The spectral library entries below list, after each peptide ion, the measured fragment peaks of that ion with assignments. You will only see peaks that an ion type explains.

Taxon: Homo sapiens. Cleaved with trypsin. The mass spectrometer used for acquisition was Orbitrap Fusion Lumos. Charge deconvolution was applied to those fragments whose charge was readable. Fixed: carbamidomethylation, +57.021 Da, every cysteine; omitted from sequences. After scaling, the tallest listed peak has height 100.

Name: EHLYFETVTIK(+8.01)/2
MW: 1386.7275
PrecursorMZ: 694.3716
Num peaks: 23
110.072 3 immonium H
120.081 5 immonium F
136.076 5 immonium Y
137.117 4 y1-H2O+
155.127 9 y1+
173.129 13 int. TV-CO
201.123 3 int. TV
249.099 21 b2-H2O+
267.109 38 b2+
268.212 5 y2+
362.183 13 b3-H2O+
369.260 7 y3+
380.194 28 b3+
525.247 5 b4-H2O+
569.377 3 y5+
698.421 6 y6+
845.490 25 y7+
1008.555 54 y8+
1102.526 3 b9-H2O+
1120.533 3 b9+
1121.640 55 y9+
1258.696 17 y10+
1387.738 100 parent+
Estimated probability: 99%

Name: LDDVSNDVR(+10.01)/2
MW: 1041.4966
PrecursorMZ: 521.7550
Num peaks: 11
185.127 10 y1+
201.123 26 a2+
229.118 29 b2+
284.195 30 y2+
344.145 53 b3+
513.264 14 y4+
600.298 100 y5+
699.367 37 y6+
814.394 97 y7+
929.422 87 y8+
1042.502 44 parent+
Estimated probability: 99%

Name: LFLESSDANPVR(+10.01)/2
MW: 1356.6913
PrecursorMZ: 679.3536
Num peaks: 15
120.081 9 immonium F
233.165 24 a2+
261.160 35 b2+
341.182 3 y6++
374.244 9 b3+
381.249 4 y3+
566.331 6 y5+
681.355 5 y6+
768.389 17 y7+
855.420 51 y8+
966.450 5 y9-H2O+
984.463 49 y9+
1079.540 5 y10-H2O+
1097.547 52 y10+
1357.702 100 parent+
Estimated probability: 99%